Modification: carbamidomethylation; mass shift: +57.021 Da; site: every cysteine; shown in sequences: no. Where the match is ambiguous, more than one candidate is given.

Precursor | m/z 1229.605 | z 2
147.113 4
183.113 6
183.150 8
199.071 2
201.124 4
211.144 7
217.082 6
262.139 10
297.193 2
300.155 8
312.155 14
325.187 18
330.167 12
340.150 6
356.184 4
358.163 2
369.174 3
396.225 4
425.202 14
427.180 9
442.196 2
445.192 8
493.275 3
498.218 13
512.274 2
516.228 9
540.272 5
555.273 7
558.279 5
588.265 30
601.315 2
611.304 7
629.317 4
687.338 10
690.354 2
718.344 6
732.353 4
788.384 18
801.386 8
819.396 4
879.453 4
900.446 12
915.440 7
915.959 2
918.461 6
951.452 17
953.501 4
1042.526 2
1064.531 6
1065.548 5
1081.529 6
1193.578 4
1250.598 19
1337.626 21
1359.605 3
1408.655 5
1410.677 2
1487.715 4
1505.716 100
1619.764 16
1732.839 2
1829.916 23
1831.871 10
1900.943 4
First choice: LSELDAPINPASGELYTVYYDK
Confidence: 98%
Alternative assignments: nothing close
Observed mass: 2457.195 Da
Order not shown by the fragments: L1-S2, L4-D5
Assigned peaks: 147.113: y1, 183.113: b2-H2O, 183.150: int PI-CO, 199.071: int SE-H2O, 201.124: b2, 211.144: int PI, 217.082: int SE, 262.139: y2, 300.155: int LDA, 312.155: b3-H2O, 325.187: int PIN, 330.167: b3, 340.150: int ELD-H2O, 358.163: int ELD, 396.225: int APIN, 425.202: y3, 442.196: int PASGE, 445.192: int SELD, 493.275: int PINPA, 540.272: b5-H2O, 558.279: b5, 588.265: y4, 611.304: b6-H2O, 629.317: b6, 687.338: y5, 788.384: y6, 801.386: y14-H2O++, 915.440: y16++, 951.452: y7, 953.501: b9, 1064.531: y8, 1193.578: y9, 1250.598: y10, 1337.626: y11, 1408.655: y12, 1487.715: y13-H2O, 1505.716: y13, 1619.764: y14, 1732.839: y15, 1829.916: y16, 1900.943: y17

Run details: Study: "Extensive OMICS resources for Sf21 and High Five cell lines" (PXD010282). The study's record names Spodoptera frugiperda and Trichoplusia ni. Digestion was done with trypsin. These are deconvoluted peaks, so an ion of higher charge, the precursor included, can appear at its 1+ m/z.